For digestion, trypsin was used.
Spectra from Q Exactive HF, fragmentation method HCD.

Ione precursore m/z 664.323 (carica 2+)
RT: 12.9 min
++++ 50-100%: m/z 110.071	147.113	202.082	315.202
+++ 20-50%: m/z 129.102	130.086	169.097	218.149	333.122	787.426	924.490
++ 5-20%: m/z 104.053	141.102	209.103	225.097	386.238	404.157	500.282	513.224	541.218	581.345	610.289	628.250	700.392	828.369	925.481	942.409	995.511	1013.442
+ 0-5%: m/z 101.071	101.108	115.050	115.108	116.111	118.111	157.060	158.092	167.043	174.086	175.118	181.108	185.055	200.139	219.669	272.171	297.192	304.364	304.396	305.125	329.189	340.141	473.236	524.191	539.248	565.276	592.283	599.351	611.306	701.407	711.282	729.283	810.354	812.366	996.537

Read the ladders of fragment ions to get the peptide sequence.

The precursor, m/z 664.323 with charge state 2+, has neutral mass 1326.631 Da.

Take water plus a proton (19.018) as the start and read the y series from the C-terminus:
y1 147.113: +128.095 = K
y2 218.149: +71.036 = A
y3 315.202: +97.053 = P
y4 386.238: +71.036 = A
y5 500.282: +114.044 = N
y6 599.351: +99.069 = V
y7 700.392: +101.041 = T
y8 787.426: +87.034 = S
y9 924.490: +137.064 = H
Gap between the last y ion and the whole peptide (MH+): 403.15 = residues left unassigned

b series, reading in from the N-terminus, initial value a proton (1.007):
b2 202.082: +201.075 = a gap (could be N + S, in either order)
b3 333.122: +131.040 = M
b4 404.157: +71.035 = A
b5 541.218: +137.061 = H
b6 628.250: +87.032 = S
b8 828.369: +200.119 = a gap (could be L/I + S, or T + V, in either order)
b9 942.409: +114.040 = N
b10 1013.442: +71.033 = A
Remaining mass between the last b ion and MH+ - H2O: 296.19 = residues left unassigned

Partial sequence: [201.075 Da]MAHSTVNAPAK.

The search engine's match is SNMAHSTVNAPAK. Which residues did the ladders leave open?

Gap 201.075 -> SN (201.075)
Total: 1326.635 Da calculated, 1326.631 Da from the precursor.

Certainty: 0.99
Peaks accounted for:
mz,ion
101.108,immonium K
104.053,immonium M
110.071,immonium H
129.102,y1-H2O
130.086,y1-NH3
141.102,int. AP-CO
147.113,y1
169.097,int. AP
174.086,a2
181.108,int. AH-CO
185.055,b2-NH3
200.139,y2-H2O
202.082,b2
209.103,int. AH
218.149,y2
225.097,int. HS
297.192,y3-H2O
305.125,a3
315.202,y3
333.122,b3
340.141,int. MAH
386.238,y4
404.157,b4
500.282,y5
513.224,a5
524.191,b5-NH3
541.218,b5
599.351,y6
628.250,b6
700.392,y7
711.282,b7-H2O
787.426,y8
810.354,b8-H2O
828.369,b8
924.490,y9
942.409,b9
1013.442,b10